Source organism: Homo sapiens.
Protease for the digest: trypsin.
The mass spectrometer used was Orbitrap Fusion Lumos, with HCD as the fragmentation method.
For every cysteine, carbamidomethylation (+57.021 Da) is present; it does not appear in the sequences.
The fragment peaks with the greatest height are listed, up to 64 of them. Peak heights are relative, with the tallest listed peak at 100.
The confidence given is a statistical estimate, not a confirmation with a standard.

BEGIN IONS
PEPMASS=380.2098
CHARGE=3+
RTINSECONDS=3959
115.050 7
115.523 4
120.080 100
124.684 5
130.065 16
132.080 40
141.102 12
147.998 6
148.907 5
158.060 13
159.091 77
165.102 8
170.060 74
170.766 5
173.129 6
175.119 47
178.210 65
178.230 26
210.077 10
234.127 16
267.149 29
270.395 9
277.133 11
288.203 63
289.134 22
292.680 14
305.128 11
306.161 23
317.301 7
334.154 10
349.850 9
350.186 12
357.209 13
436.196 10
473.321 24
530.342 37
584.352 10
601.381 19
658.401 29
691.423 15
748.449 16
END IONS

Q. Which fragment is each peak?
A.
  175.119 y1 +R
  288.203 y2 +L
  530.342 y3 +K(gg)
  658.401 y4 +Q
  334.154 b2 +WF
  306.161 a2
  120.080 immonium F
  159.091 immonium W

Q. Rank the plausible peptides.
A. WFFQK(gg)LR (99%)